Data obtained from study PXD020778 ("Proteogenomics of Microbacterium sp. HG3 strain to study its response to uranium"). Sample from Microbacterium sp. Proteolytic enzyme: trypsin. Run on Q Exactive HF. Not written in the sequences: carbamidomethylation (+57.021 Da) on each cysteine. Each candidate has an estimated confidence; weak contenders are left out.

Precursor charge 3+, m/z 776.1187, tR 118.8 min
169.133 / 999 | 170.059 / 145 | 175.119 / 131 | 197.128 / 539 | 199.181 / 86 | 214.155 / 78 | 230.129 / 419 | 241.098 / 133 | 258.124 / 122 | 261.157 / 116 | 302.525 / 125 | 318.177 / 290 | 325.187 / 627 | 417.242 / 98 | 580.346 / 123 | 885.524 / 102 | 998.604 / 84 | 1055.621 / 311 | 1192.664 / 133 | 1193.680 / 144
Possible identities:
  WAPVQLAAIIAHGIGGAGLIVGNK - 90%
Modified residues: none
Mass error: +0.9 ppm
Cleavages seen: 8 of 23
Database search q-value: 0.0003
Observed mass: 2325.334 Da
Residues whose order the peaks leave open: W1-A2, P3-A11, G15-I20, N23-K24
Peak labels: 230.129: a2, 258.124: b2, 261.157: y2, 318.177: y3, 325.187: internal PVQ, 417.242: y4, 580.346: internal PVQLAA, 885.524: y10, 998.604: y11, 1055.621: y12, 1192.664: y13